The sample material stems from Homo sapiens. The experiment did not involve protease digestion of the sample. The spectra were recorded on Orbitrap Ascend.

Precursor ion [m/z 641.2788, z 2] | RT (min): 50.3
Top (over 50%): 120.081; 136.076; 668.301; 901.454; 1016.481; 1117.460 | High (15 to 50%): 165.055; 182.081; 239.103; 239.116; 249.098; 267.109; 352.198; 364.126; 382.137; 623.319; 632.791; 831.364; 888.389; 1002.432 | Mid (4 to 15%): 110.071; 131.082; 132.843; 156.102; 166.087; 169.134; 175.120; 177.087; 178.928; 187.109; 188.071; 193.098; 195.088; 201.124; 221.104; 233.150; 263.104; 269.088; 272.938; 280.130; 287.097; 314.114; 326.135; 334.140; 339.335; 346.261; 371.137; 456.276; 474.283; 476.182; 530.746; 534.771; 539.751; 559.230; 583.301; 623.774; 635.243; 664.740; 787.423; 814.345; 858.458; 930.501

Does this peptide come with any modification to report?
No modifications to list.

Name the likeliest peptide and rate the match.
THISNDYGNNF
Reliability: very strong

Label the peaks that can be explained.
166.087 y1; 280.130 y2; 239.116 b2; 352.198 b3; 668.301 b6; 831.364 b7; 888.389 b8; 1002.432 b9; 263.104 y2-NH3; 221.104 b2-H2O; 814.345 b7-NH3; 110.071 immonium H; 120.081 immonium F; 136.076 immonium Y